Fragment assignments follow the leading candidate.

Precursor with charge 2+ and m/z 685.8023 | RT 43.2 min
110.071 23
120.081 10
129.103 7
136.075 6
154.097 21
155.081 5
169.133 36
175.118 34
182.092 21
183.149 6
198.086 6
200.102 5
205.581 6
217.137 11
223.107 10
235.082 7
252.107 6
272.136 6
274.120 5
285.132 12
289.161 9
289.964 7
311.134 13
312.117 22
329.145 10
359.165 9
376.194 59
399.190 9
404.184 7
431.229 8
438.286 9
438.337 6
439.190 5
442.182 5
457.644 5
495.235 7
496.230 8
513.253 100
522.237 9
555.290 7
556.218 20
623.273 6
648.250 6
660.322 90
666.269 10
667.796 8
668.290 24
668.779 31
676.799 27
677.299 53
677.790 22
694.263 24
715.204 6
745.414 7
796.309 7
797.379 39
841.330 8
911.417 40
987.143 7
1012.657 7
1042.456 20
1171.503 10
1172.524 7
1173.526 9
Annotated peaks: 175.12 (y1 +R), 289.16 (y2 +N), 376.19 (y3 +S), 513.25 (y4 +H), 660.32 (y5 +F), 797.38 (y6 +H), 399.19 (y6(2+)), 911.42 (y7 +N), 1042.46 (y8 +M), 1171.50 (y9 +E), 200.10 (b2 +QA), 329.15 (b3 +E), 272.14 (y2-NH3), 359.17 (y3-NH3), 495.24 (y4-H2O), 496.23 (y4-NH3), 182.09 (b2-H2O), 311.13 (b3-H2O), 312.12 (b3-NH3), 442.18 (b4-H2O), 556.22 (b5-H2O), 694.26 (b6-NH3), 841.33 (b7-NH3), 676.80 (parent-H2O(2+)), 677.30 (parent-NH3(2+)), 252.11 (internal NH), 285.13 (internal HF), 110.07 (H immonium), 120.08 (F immonium)
Peptide: QAEMNHFHSNR 99%
PTMs: none
Molecular formula: C56H83N21O18S
Monoisotopic mass: 1369.5946 Da
Precursor mass error: -3.3 ppm
Bonds covered: 9 of 10
From protein: Sorting nexin-9 (SNX9, Q9Y5X1)
Protein positions: 549-559
Measured neutral mass: 1369.590 Da
Order not shown by the fragments: Q1-A2

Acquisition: The sample material stems from Homo sapiens. Fragmentation was done with HCD.